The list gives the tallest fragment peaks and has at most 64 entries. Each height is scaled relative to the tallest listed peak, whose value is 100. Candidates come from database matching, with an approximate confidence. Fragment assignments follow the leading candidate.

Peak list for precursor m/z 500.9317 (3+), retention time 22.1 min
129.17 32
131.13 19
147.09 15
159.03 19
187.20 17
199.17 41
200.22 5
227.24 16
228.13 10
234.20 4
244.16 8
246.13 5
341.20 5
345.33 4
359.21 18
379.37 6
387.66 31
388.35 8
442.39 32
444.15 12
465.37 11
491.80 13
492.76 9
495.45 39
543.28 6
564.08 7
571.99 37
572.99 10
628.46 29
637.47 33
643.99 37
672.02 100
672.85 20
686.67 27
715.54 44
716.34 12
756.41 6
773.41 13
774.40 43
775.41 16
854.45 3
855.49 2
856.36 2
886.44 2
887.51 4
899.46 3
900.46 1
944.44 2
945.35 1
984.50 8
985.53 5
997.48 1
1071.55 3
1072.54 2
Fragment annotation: 147.09 y1 | 899.46 y7 | 628.46 y10++ | 672.02 y11++ | 715.54 y12++ | 246.13 b3 | 129.17 y1-H2O | 131.13 a2 | 359.21 y3 or b4 | 571.99 y9++ or b10++ | 900.46 y7 isotope
Best hit: ASSLSRPWEKPDK - high, 99%
Calculated mass: 1499.7732 Da | Precursor error: +0.0 ppm | Matched intensity: 35% | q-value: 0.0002 | From protein: Pleckstrin homology domain-containing family O member 1 (Plekho1, Q9JIY0) | Position in protein: 236-248 | Protein's organism: Mus musculus

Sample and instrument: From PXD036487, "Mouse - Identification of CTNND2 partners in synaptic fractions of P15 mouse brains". Sampled organism(s): Mus musculus. Sample details: strain: Swiss; material: brain synaptic membrane fraction; time: postnatal day 15. The peptides come from proteins digested with trypsin. Mass spectrometer Orbitrap Fusion, fragmentation HCD. Fragment m/z values are accurate only to about 0.5.